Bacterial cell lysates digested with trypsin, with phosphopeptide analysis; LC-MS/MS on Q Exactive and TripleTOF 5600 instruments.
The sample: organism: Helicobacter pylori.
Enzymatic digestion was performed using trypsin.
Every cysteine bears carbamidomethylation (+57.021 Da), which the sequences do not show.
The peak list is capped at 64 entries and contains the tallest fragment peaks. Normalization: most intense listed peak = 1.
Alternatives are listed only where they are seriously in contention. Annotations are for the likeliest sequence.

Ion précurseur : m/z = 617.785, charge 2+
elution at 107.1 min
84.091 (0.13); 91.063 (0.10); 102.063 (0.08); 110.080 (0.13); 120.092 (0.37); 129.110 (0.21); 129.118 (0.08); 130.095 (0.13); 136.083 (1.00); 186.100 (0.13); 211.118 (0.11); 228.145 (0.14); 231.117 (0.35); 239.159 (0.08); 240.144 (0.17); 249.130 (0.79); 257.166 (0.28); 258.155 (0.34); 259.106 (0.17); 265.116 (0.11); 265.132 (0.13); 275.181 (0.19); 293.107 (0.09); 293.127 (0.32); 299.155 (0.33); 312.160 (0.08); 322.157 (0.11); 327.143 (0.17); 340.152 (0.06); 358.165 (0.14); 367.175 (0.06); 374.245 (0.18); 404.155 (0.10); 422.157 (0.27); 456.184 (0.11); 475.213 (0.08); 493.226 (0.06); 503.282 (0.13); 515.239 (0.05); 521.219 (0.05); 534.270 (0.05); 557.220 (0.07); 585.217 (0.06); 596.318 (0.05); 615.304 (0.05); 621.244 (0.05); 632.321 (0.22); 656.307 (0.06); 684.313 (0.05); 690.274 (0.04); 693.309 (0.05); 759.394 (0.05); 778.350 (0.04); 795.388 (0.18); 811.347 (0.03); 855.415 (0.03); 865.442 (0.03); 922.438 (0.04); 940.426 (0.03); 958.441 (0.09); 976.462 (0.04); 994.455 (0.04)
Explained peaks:
* 374.245 = y3 +VQK
* 503.282 = y4 +E
* 632.321 = y5 +E
* 795.388 = y6 +Y
* 958.441 = y7 +Y
* 615.304 = y5-17
* 778.350 = y6-17
* 940.426 = y7-18
* 259.106 = b2-18
Ranked matches:
  EFYYEEVQK (prob. 90%)
Formula: C58H79N11O19 | Calculated monoisotopic mass: 1233.5554 Da | Explained intensity: 12% | Bonds covered: 5 of 8 | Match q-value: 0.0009 | Observed mass: 1233.555 Da | Order taken from the database: E1-F2, V7-K9